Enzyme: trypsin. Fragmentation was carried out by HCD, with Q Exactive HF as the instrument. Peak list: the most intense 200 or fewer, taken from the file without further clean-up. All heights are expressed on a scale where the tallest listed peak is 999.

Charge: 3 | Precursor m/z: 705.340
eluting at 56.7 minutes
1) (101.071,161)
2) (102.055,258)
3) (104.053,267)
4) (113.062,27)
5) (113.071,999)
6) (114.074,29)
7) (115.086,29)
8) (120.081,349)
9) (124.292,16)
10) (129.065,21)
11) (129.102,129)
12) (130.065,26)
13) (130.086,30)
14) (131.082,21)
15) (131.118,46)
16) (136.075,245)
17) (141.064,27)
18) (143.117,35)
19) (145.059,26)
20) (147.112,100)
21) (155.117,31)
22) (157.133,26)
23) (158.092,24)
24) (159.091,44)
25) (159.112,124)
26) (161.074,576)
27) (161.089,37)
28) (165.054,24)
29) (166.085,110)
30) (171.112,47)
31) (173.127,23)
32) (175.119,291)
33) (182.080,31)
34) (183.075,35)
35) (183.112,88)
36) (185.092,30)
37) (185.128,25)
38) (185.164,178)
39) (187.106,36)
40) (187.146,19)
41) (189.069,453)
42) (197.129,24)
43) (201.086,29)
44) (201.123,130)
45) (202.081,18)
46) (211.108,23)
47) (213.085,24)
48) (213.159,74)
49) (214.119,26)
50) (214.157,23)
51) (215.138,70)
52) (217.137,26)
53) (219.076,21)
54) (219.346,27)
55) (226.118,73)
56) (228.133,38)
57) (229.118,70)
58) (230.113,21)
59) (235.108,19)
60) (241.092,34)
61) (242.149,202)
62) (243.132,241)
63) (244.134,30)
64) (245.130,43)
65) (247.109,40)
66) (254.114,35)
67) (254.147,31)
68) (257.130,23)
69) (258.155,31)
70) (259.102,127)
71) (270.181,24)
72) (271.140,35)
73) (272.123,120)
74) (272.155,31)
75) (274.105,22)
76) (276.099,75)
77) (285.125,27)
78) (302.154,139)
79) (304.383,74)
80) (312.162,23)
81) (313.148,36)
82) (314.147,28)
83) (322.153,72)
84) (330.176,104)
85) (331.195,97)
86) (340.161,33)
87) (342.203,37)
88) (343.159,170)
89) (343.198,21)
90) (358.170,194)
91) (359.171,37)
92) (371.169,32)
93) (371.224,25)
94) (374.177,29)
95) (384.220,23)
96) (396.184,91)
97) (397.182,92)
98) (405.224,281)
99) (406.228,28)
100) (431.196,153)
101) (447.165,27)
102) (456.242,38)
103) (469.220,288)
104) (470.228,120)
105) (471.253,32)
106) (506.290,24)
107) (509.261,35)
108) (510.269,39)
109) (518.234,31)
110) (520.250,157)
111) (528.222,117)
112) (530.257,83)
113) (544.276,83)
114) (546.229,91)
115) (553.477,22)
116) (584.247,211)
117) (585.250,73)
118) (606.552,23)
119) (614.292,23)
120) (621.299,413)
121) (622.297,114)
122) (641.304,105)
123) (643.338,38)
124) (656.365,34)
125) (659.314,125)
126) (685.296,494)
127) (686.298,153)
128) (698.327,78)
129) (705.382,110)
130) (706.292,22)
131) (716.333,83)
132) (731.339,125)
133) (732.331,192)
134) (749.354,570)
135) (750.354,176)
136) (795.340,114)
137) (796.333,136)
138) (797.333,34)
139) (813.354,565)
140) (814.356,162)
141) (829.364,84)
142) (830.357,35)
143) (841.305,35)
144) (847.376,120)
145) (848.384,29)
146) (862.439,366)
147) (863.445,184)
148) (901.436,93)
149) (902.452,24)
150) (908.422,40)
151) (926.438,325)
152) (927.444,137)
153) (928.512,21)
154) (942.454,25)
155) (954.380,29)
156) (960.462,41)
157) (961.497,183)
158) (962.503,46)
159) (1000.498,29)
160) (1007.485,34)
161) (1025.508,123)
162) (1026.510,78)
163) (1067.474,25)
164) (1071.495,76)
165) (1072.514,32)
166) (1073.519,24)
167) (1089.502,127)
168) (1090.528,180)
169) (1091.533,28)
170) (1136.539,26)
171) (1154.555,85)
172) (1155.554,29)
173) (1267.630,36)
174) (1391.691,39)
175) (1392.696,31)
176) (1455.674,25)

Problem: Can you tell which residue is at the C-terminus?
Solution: Arginine (R).

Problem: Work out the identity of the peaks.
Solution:
- y1 +R, 175.119
- y2 +M[+15.9949], 322.153
- y3 +F, 469.220
- y4 +D, 584.247
- y5 +T, 685.296
- y6 +Q, 813.354
- y7 +I, 926.438
- y8 +V, 1025.508
- y9 +E, 1154.555
- y10 +L, 1267.630
- b2 +GM, 189.069
- b3 +S, 276.099
- b6 +GGG, 447.165
- b7 +V, 546.229
- b8 +I, 659.314
- b9 +G, 716.333
- b10 +M, 847.376
- b11 +L, 960.462
- b12 +E, 1089.502
- y1-NH3, 158.092
- y2-CH4SO, 258.155
- y3-CH4SO, 405.224
- y4-CH4SO, 520.250
- y5-CH4SO, 621.299
- y6-CH4SO, 749.354
- y6-H2O, 795.340
- y6-NH3, 796.333
- y7-CH4SO, 862.439
- y7-H2O, 908.422
- y8-H2O, 1007.485
- y9-H2O, 1136.539
- y12-CH4SO, 1391.691
- b7-H2O, 528.222
- b8-H2O, 641.304
- b9-H2O, 698.327
- b10-H2O, 829.364
- b11-H2O, 942.454
- b12-H2O, 1071.495
- a2, 161.074
- a7, 518.234
- int IG-CO, 143.117
- int SG, 145.059
- int IG, 171.112
- int VI-CO, 185.164
- int EV-CO, 201.123
- int SGG, 202.081
- int EV-H2O, 211.108
- int VI, 213.159
- int GGV, 214.119
- int LE-CO, 215.138
- int ML-CO, 217.137
- int EV, 229.118
- int QT, 230.113
- int IQ, 242.149
- int LE, 243.132
- int ML, 245.130
- int SGGG, 259.102
- int GVI, 270.181
- int GGGV, 271.140
- int IGM, 302.154
- int LEV, 342.203
- int IQT, 343.198
- int GMLE, 431.196
- Imm-Q, 101.071
- Imm-E, 102.055
- Imm-M, 104.053
- Imm-F, 120.081
- int LE iso1, 244.134
- y3-CH4SO iso1, 406.228
- y3 iso1, 470.228
- y4 iso1, 585.250
- y5-CH4SO iso1, 622.297
- y5 iso1, 686.298
- y6-CH4SO iso1, 750.354
- y6-NH3 iso1, 797.333
- y6 iso1, 814.356
- b10 iso1, 848.384
- y7-CH4SO iso1, 863.445
- y7 iso1, 927.444
- y8 iso1, 1026.510
- y9 iso1, 1155.554
- y12-CH4SO iso1, 1392.696

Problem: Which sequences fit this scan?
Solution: GMSGGGVIGMLEVIQTDFM[+15.9949]R (secure, 99%)